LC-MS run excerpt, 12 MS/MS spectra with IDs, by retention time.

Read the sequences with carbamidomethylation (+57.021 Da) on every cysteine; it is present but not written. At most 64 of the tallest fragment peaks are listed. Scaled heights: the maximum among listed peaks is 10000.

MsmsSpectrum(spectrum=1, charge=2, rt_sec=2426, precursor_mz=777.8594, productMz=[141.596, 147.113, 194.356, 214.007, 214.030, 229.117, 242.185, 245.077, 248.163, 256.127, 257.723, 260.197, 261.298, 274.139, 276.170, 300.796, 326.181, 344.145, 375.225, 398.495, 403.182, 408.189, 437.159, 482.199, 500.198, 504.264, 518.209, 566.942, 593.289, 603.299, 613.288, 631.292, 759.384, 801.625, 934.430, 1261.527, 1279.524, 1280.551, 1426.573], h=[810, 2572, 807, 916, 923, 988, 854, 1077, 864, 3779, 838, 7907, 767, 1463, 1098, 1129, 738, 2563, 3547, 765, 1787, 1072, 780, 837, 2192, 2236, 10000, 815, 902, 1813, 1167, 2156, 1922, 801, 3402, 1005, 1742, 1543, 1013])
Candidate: KFSEEPEAAASCTK
Confidence in the match: 90%
Alternative assignments: nothing close
Peaks accounted for: 147.113 -> y1 +K, 248.163 -> y2 +T, 408.189 -> y3 +C, 934.430 -> y9, 276.170 -> b2 +KF, 1261.527 -> y12-H2O

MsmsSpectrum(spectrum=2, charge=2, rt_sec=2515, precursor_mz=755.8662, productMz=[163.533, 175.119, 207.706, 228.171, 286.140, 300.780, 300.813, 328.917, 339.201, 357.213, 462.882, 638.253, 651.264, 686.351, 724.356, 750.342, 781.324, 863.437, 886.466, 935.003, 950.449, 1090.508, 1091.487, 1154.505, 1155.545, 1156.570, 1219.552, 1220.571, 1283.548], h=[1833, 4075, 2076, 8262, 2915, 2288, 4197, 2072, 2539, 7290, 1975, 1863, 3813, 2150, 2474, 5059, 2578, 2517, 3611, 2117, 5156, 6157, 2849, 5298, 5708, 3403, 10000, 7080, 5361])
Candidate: VKEGM(ox)SIVEAM(ox)ER
Confidence in the match: 99%
Alternative assignments: nothing close
Peaks accounted for: 175.119 -> y1 +R, 651.264 -> y5, 750.342 -> y6 +V, 863.437 -> y7 +I, 950.449 -> y8 +S, 1154.505 -> y10 +GM(ox), 1283.548 -> y11 +E, 228.171 -> b2 +VK, 357.213 -> b3 +E, 886.466 -> y8-CH4SO, 1219.552 -> y11-CH4SO, 339.201 -> b3-H2O

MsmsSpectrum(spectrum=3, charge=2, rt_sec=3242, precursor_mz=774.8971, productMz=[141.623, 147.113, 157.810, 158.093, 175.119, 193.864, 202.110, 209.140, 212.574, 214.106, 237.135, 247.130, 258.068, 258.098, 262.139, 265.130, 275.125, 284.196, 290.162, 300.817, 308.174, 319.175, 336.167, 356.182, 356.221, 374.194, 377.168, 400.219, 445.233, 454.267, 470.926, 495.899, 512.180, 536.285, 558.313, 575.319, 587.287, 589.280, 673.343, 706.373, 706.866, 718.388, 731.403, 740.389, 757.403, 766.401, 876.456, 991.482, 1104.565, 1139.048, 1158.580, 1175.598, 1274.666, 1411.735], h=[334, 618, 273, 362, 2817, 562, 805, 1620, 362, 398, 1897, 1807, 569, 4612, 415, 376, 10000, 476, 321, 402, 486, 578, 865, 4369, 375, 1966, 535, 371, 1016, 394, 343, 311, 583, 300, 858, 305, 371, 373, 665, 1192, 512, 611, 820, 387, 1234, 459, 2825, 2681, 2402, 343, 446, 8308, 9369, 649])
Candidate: HHVALDSAASQLSGR
Confidence in the match: 99%
Alternative assignments: nothing close
Peaks accounted for: 175.119 -> y1 +R, 319.175 -> y3 +SG, 718.388 -> y7, 876.456 -> y9 +SA, 991.482 -> y10 +D, 1104.565 -> y11 +L, 1175.598 -> y12 +A, 1274.666 -> y13 +V, 1411.735 -> y14 +H, 706.373 -> y14 2+, 275.125 -> b2 +HH, 374.194 -> b3 +V, 445.233 -> b4 +A, 558.313 -> b5 +L, 673.343 -> b6 +D, 158.093 -> y1-NH3, 1158.580 -> y12-NH3, 356.182 -> b3-H2O, 247.130 -> a2, 209.140 -> int(HV-CO), 237.135 -> int(HV), 284.196 -> int(VAL), 308.174 -> int(HVA), 400.219 -> int(ASQL)

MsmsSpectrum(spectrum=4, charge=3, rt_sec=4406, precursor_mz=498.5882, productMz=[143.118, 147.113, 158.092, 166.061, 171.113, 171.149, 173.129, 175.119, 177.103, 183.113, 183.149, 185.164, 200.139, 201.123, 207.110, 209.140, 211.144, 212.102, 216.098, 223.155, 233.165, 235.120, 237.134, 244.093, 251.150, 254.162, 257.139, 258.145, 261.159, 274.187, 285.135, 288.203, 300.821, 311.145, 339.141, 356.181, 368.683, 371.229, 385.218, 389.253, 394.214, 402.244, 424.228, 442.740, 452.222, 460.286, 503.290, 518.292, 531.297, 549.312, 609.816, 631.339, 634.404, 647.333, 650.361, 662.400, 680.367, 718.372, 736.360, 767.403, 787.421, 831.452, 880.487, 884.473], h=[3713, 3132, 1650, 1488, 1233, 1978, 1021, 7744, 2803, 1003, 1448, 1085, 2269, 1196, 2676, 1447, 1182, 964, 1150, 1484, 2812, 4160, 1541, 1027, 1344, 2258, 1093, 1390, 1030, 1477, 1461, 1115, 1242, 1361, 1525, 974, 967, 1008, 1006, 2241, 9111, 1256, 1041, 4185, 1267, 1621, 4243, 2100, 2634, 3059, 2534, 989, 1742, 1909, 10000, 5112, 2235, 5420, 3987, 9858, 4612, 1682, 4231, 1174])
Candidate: AGFGGSHISGYATLR
Confidence in the match: 99%
Alternative assignments: nothing close
Peaks accounted for: 175.119 -> y1 +R, 288.203 -> y2 +L, 389.253 -> y3 +T, 460.286 -> y4 +A, 680.367 -> y6 +GY, 767.403 -> y7 +S, 880.487 -> y8 +I, 609.816 -> y12 2+, 158.092 -> y1-NH3, 258.145 -> int(ISG), 339.141 -> int(GGSH)
Likely interfering peptide: LPHFQLSR, charge 2, m/z 499.28; its peaks: 211.144 -> b2, 503.290 -> y4, 650.361 -> y5, 787.421 -> y6, 884.473 -> y7

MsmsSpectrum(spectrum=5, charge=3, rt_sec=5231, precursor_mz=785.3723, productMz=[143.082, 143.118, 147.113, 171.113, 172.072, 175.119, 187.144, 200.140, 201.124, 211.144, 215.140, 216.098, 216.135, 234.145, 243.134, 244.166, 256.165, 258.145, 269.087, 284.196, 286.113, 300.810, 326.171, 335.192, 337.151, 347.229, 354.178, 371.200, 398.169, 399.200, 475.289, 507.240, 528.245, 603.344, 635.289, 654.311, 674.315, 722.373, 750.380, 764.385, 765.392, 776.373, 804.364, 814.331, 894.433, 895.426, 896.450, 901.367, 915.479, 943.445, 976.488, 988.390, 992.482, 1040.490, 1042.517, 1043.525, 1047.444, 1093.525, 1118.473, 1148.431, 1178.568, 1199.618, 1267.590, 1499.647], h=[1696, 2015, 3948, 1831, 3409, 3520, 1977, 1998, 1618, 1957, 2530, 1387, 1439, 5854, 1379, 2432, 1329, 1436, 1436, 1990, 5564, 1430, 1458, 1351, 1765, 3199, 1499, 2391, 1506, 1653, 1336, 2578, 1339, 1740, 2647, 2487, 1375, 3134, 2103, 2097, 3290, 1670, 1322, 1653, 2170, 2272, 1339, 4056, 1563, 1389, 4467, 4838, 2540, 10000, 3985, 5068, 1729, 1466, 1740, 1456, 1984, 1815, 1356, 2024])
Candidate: GNNIEITLGSDM(ox)TNQM(ox)QQLSK
Confidence in the match: 99%
Alternative assignments: nothing close
Peaks accounted for: 147.113 -> y1 +K, 234.145 -> y2 +S, 347.229 -> y3 +L, 475.289 -> y4 +Q, 603.344 -> y5 +Q, 750.380 -> y6 +M(ox), 992.482 -> y8 +NQ, 1093.525 -> y9 +T, 1499.647 -> y13, 172.072 -> b2 +GN, 286.113 -> b3 +N, 399.200 -> b4 +I, 528.245 -> b5 +E, 216.135 -> y2-H2O, 269.087 -> b3-NH3, 258.145 -> int(LGS)
Likely interfering peptide: LPMPHLKDELHHSGWNTCSSCFGDSTK, charge 4, m/z 786.11; its peaks: 211.144 -> b2, 335.192 -> y3, 507.240 -> y5, 654.311 -> y6, 901.367 -> y8, 1148.431 -> y10

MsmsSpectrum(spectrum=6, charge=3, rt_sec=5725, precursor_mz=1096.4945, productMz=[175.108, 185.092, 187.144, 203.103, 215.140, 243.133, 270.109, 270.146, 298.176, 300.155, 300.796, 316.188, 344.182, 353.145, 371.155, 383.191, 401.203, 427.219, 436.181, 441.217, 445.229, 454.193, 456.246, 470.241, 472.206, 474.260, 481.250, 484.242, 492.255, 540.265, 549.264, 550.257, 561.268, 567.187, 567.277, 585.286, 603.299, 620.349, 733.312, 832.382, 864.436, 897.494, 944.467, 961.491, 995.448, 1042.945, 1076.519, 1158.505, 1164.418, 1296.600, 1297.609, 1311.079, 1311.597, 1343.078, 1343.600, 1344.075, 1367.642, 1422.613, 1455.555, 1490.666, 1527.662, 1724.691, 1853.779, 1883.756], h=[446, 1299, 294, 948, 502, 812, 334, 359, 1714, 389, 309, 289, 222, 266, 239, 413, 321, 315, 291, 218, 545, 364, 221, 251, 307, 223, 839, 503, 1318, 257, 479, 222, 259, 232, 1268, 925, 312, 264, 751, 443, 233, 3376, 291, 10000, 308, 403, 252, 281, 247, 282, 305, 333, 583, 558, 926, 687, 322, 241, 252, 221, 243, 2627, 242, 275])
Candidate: TTLEGTPATYQGDVYYCAGYDPPM(ox)KPYGR
Confidence in the match: 90%
Alternative assignments: nothing close
Peaks accounted for: 492.255 -> y4, 620.349 -> y5 +K, 864.436 -> y7 +PM(ox), 961.491 -> y8 +P, 481.250 -> y8 2+, 1076.519 -> y9 +D, 1296.600 -> y11 +GY, 1367.642 -> y12 +A, 1527.662 -> y13 +C, 1853.779 -> y15 +YY, 1343.078 -> y23 2+, 203.103 -> b2 +TT, 316.188 -> b3 +L, 445.229 -> b4 +E, 603.299 -> b6 +GT, 897.494 -> y8-CH4SO, 944.467 -> y8-NH3, 185.092 -> b2-H2O, 298.176 -> b3-H2O, 427.219 -> b4-H2O, 484.242 -> b5-H2O, 585.286 -> b6-H2O, 175.108 -> a2, 187.144 -> int(TL-CO), 215.140 -> int(TL), 243.133 -> int(LE), 270.146 -> int(TPA), 300.155 -> int(LEG), 344.182 -> int(TLE), 401.203 -> int(TLEG), 470.241 -> int(PPM(ox)K), 561.268 -> int(PATYQ), 1297.609 -> y11 isotope

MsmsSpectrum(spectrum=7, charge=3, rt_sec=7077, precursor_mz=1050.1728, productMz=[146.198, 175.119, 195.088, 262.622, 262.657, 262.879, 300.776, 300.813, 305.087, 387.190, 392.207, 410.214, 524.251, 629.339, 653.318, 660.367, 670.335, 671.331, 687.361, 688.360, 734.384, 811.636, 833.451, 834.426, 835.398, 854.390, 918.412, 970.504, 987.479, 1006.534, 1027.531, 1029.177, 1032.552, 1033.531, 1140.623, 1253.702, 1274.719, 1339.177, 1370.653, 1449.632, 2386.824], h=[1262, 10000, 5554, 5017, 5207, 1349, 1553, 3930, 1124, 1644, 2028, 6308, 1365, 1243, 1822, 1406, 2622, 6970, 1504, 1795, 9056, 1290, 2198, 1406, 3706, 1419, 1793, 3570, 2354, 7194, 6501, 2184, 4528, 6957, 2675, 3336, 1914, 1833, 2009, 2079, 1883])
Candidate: HGSKPM(ox)YTPEPDICHELLGHVPLFSDR
Confidence in the match: 90%
Alternative assignments: nothing close
Peaks accounted for: 175.119 -> y1 +R, 524.251 -> y4 +FSD, 262.622 -> y4 2+, 734.384 -> y6 +PL, 833.451 -> y7 +V, 970.504 -> y8 +H, 1027.531 -> y9 +G, 1140.623 -> y10 +L, 1253.702 -> y11 +L, 195.088 -> b2 +HG, 410.214 -> b4 +SK, 918.412 -> b8, 392.207 -> b4-H2O

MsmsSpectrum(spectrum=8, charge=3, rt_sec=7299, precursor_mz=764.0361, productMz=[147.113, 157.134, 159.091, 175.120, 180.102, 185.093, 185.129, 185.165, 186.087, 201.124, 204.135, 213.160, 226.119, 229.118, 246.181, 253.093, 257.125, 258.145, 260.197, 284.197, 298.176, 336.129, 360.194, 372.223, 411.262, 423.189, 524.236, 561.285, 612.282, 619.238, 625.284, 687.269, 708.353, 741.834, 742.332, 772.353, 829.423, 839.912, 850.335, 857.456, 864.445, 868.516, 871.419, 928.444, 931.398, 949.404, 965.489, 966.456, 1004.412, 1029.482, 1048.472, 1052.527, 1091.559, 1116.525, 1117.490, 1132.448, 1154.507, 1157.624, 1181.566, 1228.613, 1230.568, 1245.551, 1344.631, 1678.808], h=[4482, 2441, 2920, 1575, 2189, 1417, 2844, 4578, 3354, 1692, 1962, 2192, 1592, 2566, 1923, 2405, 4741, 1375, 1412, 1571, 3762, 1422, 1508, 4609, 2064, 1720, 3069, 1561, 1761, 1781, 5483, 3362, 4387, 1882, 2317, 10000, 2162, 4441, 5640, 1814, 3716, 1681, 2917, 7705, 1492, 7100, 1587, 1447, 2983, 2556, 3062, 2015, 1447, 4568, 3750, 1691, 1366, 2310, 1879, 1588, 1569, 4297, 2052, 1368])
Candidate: VIM(ox)HDPFAMRPFFGYNFGK
Confidence in the match: 90%
Alternative assignments: nothing close
Peaks accounted for: 147.113 -> y1 +K, 204.135 -> y2 +G, 1678.808 -> y14, 839.912 -> y14 2+, 213.160 -> b2 +VI, 360.194 -> b3 +M(ox), 612.282 -> b5 +HD, 185.165 -> a2

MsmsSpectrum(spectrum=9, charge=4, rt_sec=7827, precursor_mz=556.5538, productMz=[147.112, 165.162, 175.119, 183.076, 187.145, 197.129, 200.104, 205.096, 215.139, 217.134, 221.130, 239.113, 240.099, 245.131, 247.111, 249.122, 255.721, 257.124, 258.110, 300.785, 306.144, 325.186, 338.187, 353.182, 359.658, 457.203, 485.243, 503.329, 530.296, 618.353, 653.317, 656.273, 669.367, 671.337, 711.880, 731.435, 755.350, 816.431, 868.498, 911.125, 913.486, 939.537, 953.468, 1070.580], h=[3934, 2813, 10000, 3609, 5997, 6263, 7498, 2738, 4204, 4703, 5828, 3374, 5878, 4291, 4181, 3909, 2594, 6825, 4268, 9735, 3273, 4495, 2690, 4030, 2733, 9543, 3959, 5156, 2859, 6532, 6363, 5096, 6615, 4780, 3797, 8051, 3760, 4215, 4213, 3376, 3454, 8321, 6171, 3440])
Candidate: AQQEITIQQLMAHLDSIRK
Confidence in the match: 99%
Alternative assignments: nothing close
Peaks accounted for: 147.112 -> y1 +K, 503.329 -> y4 +SIR, 618.353 -> y5 +D, 731.435 -> y6 +L, 868.498 -> y7 +H, 939.537 -> y8 +A, 1070.580 -> y9 +M, 200.104 -> b2 +AQ, 457.203 -> b4 +QE, 671.337 -> b6 +IT, 711.880 -> y12-NH3 2+, 183.076 -> b2-NH3, 653.317 -> b6-H2O

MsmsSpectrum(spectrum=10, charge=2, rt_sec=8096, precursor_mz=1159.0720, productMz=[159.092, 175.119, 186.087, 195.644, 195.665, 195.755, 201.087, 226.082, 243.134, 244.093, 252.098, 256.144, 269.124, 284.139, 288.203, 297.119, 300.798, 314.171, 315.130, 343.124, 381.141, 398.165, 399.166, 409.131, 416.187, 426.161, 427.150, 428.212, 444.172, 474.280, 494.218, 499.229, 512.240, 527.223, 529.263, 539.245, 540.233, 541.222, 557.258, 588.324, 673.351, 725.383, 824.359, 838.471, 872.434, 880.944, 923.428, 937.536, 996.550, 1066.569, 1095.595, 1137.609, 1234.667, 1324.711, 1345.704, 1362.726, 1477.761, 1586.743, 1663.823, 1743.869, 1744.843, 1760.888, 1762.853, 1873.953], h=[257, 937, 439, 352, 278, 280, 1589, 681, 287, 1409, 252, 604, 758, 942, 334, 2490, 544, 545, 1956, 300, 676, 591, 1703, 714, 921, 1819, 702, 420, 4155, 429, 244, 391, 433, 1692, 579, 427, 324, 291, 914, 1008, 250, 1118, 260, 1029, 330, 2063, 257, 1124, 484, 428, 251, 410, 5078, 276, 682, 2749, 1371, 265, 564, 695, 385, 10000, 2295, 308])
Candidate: ENAEIPWDQPAEVLHNWIR
Confidence in the match: 99%
Alternative assignments: nothing close
Peaks accounted for: 175.119 -> y1 +R, 288.203 -> y2 +I, 474.280 -> y3 +W, 588.324 -> y4 +N, 725.383 -> y5 +H, 838.471 -> y6 +L, 937.536 -> y7 +V, 1066.569 -> y8 +E, 1137.609 -> y9 +A, 1234.667 -> y10 +P, 1362.726 -> y11 +Q, 1477.761 -> y12 +D, 1663.823 -> y13 +W, 1760.888 -> y14 +P, 880.944 -> y14 2+, 1873.953 -> y15 +I, 244.093 -> b2 +EN, 315.130 -> b3 +A, 444.172 -> b4 +E, 557.258 -> b5 +I, 1345.704 -> y11-NH3, 673.351 -> y11-NH3 2+, 1743.869 -> y14-NH3, 872.434 -> y14-NH3 2+, 226.082 -> b2-H2O, 297.119 -> b3-H2O, 426.161 -> b4-H2O, 427.150 -> b4-NH3, 539.245 -> b5-H2O, 540.233 -> b5-NH3, 529.263 -> a5, 186.087 -> int(NA), 201.087 -> int(AE), 243.134 -> int(EI), 256.144 -> int(PW-CO), 284.139 -> int(PW), 314.171 -> int(AEI), 399.166 -> int(PWD), 428.212 -> int(NAEI), 527.223 -> int(PWDQ), 159.092 -> W immonium

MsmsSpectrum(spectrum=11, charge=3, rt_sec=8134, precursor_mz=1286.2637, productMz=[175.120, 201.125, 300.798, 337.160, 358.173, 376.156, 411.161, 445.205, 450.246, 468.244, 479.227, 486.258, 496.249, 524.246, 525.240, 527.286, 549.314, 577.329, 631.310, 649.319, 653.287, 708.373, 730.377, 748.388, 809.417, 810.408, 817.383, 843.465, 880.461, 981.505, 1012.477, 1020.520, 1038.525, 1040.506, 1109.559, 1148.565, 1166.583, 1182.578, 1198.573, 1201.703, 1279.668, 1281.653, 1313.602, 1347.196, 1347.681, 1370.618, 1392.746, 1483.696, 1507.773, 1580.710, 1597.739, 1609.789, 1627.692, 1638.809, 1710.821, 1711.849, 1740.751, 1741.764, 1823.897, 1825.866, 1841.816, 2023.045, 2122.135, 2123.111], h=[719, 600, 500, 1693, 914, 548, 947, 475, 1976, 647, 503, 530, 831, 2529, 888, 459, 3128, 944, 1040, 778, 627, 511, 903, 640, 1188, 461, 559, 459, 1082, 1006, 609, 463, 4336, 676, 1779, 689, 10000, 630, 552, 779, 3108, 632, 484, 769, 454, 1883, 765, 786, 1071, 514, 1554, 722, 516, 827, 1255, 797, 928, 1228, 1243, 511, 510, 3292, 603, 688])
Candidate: QANNIEQSEYSHENLTCSIMDLIGAGTATMSTTLR
Confidence in the match: 90%
Alternative assignments: nothing close
Peaks accounted for: 175.120 -> y1 +R, 577.329 -> y5, 708.373 -> y6 +M, 809.417 -> y7 +T, 880.461 -> y8 +A, 981.505 -> y9 +T, 1038.525 -> y10 +G, 1109.559 -> y11 +A, 1166.583 -> y12 +G, 1279.668 -> y13 +I, 1392.746 -> y14 +L, 1507.773 -> y15 +D, 1638.809 -> y16 +M, 1841.816 -> b34 2+, 1020.520 -> y10-H2O, 1148.565 -> y12-H2O, 411.161 -> b4-NH3, 524.246 -> b5-NH3, 653.287 -> b6-NH3, 1740.751 -> b15-NH3, 201.125 -> int(SI), 1741.764 -> b15-NH3 isotope

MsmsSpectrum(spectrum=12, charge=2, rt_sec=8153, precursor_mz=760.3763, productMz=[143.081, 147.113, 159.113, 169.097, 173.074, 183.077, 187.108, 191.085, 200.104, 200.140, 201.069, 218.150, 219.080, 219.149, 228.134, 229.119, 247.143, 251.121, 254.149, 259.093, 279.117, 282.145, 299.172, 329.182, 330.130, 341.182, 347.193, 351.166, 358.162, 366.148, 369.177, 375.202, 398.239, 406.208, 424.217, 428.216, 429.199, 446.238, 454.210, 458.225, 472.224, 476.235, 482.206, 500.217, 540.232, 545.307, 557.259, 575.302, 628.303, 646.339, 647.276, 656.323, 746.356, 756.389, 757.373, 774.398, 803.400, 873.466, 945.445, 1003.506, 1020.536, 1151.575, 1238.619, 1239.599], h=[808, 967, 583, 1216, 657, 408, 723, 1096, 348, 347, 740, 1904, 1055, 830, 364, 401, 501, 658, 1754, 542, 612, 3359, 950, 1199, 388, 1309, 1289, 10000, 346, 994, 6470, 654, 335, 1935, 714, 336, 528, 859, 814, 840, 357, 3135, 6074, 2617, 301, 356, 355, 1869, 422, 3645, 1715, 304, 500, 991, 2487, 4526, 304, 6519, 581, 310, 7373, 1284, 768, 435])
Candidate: (pyro)-QAVSMFVQAVEEAK
Confidence in the match: 99%
Alternative assignments: nothing close
Peaks accounted for: 147.113 -> y1 +K, 218.150 -> y2 +A, 347.193 -> y3 +E, 476.235 -> y4 +E, 575.302 -> y5 +V, 646.339 -> y6 +A, 774.398 -> y7 +Q, 873.466 -> y8 +V, 1020.536 -> y9 +F, 1151.575 -> y10 +M, 1238.619 -> y11 +S, 183.077 -> b2 +(pyro)-QA, 282.145 -> b3 +V, 369.177 -> b4 +S, 500.217 -> b5 +M, 746.356 -> b7 +FV, 945.445 -> b9 +QA, 200.140 -> y2-H2O, 329.182 -> y3-H2O, 458.225 -> y4-H2O, 756.389 -> y7-H2O, 757.373 -> y7-NH3, 1003.506 -> y9-NH3, 351.166 -> b4-H2O, 482.206 -> b5-H2O, 254.149 -> a3, 341.182 -> a4, 472.224 -> a5, 159.113 -> int(VS-CO), 169.097 -> int(VS-H2O), 187.108 -> int(VS), 191.085 -> int(SM-CO), 200.104 -> int(QA), 201.069 -> int(SM-H2O), 219.080 -> int(SM), 219.149 -> int(FV-CO), 228.134 -> int(VQ), 229.119 -> int(VE), 247.143 -> int(FV), 251.121 -> int(MF-CO), 259.093 -> int(EE), 279.117 -> int(MF), 299.172 -> int(VQA), 330.130 -> int(EEA), 358.162 -> int(VEE), 366.148 -> int(SMF), 375.202 -> int(FVQ), 398.239 -> int(VQAV), 428.216 -> int(QAVE), 429.199 -> int(AVEE), 446.238 -> int(FVQA)

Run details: The sample was taken from Rattus norvegicus. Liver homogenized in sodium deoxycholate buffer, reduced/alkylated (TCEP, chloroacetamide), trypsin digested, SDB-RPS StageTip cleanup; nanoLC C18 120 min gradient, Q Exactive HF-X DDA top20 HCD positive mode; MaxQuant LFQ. The sample: strain: Sprague-Dawley; material: liver; treatment: disulfiram; dose: 100 mg/kg body weight; medium: standard diet; time: 12 weeks. Proteins were cut into peptides with trypsin. Ion dissociation was performed by HCD.